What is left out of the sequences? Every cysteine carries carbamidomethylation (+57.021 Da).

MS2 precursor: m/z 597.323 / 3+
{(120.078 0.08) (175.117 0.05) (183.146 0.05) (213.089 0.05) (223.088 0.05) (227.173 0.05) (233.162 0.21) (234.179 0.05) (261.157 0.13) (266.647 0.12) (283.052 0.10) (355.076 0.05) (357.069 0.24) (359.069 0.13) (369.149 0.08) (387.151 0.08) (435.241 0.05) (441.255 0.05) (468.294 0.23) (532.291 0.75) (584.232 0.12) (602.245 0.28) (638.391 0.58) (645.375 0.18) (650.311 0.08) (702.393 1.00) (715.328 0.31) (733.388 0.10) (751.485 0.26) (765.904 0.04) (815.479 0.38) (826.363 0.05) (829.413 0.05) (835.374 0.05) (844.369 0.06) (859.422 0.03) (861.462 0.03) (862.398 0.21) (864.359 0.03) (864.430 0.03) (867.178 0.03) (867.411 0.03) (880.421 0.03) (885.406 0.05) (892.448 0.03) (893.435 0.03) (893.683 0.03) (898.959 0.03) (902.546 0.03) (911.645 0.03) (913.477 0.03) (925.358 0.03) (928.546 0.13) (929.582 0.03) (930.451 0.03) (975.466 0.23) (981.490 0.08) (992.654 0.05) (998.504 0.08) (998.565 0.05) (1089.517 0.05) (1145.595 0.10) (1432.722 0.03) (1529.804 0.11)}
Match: FLPDSSSQILGLPLM(+15.99)R (very strong)
Share of listed intensity explained: 54%
Cleavages seen: 9 of 15
Precursor neutral mass: 1788.947 Da
Peaks accounted for:
m/z 175.117: y1
m/z 435.241: y3
m/z 532.291: y4
m/z 266.647: y4^2
m/z 645.375: y5
m/z 702.393: y6
m/z 815.479: y7
m/z 928.546: y8
m/z 1432.722: y13
m/z 1529.804: y14
m/z 261.157: b2
m/z 862.398: b8
m/z 975.466: b9
m/z 1145.595: b11
m/z 468.294: y4-CH4SO
m/z 844.369: b8-H2O
m/z 233.162: a2
m/z 227.173: int. IL
m/z 387.151: int. PDSS
m/z 120.078: imm F

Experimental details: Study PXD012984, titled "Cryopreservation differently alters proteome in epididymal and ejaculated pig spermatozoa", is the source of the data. This one is from Sus scrofa domesticus. Conditions of this sample: material: spermatozoa. Protease used: trypsin. The experiment used TripleTOF 5600 as its mass spectrometer.